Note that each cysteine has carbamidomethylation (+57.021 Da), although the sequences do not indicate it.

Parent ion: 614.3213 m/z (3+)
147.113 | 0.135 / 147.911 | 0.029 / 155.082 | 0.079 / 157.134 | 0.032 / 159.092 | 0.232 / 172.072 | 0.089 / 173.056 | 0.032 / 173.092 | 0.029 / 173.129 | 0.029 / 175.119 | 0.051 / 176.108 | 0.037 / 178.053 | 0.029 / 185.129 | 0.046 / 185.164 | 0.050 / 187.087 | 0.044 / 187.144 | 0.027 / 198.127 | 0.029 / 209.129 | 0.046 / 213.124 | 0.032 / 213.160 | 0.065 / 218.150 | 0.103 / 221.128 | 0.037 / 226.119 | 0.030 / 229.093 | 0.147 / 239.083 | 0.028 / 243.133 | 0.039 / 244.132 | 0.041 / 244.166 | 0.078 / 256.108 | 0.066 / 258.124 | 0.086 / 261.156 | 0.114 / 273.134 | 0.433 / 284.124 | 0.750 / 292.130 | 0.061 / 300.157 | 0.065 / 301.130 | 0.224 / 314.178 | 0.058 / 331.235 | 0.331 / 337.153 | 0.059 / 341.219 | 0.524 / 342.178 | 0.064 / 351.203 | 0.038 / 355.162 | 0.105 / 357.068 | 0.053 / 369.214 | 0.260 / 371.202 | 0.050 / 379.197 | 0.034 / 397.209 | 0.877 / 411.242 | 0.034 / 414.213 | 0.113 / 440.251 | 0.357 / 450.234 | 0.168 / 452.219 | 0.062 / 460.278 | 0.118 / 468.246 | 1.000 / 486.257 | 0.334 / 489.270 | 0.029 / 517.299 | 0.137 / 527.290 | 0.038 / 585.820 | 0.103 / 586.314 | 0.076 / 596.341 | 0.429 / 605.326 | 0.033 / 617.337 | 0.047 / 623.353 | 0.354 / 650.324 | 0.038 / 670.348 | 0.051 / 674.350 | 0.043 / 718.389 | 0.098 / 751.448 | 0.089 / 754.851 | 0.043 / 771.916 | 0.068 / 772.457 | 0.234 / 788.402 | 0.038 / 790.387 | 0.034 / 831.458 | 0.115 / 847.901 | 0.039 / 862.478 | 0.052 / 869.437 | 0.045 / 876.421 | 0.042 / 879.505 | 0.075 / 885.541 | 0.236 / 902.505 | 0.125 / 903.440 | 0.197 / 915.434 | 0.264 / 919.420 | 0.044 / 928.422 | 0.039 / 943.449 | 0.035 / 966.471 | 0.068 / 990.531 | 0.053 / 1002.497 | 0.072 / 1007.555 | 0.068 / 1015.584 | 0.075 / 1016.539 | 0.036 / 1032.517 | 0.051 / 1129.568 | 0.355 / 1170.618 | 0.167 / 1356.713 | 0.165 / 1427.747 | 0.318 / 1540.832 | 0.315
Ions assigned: y1+ = 147.11 | y2+ = 244.17 | y3+ = 341.22 | y6+ = 623.35 | y7+ = 751.45 | y8+ = 879.51 | y8++ = 440.25 | y9+ = 1007.56 | y10+ = 1170.62 | y10++ = 585.82 | y11+ = 1356.71 | y12+ = 1427.75 | y13+ = 1540.83 | b2+ = 172.07 | y8-NH3+ = 862.48 | y9-NH3+ = 990.53 | y11-NH3++ = 670.35 | b14-H2O++ = 790.39 | imm W = 159.09
Best hit: GNELAWYQQKPGQPPK
Conf.: strong
Modifications: none; Molecular formula: C84H125N23O24; Calculated monoisotopic mass: 1839.9268 Da; Mass error: +8.3 ppm; Share of listed intensity explained: 25%; Bond coverage: 12 of 15; Order not shown by the fragments: G1-N2, P11-Q13

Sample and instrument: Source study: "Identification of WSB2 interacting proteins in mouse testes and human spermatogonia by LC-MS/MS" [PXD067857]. The study's record names Homo sapiens and Mus musculus. Anti-WSB2 or IgG immunoprecipitation with Protein A Dynabeads, SDS elution, SDS-PAGE, in-gel reduction, alkylation and trypsin digestion, C18 StageTip cleanup; Orbitrap Fusion Lumos HCD, label-free quantification. Proteins were digested with trypsin. The spectra were recorded on Orbitrap Fusion Lumos. The software merged each recognised isotope cluster into one peak at charge 1.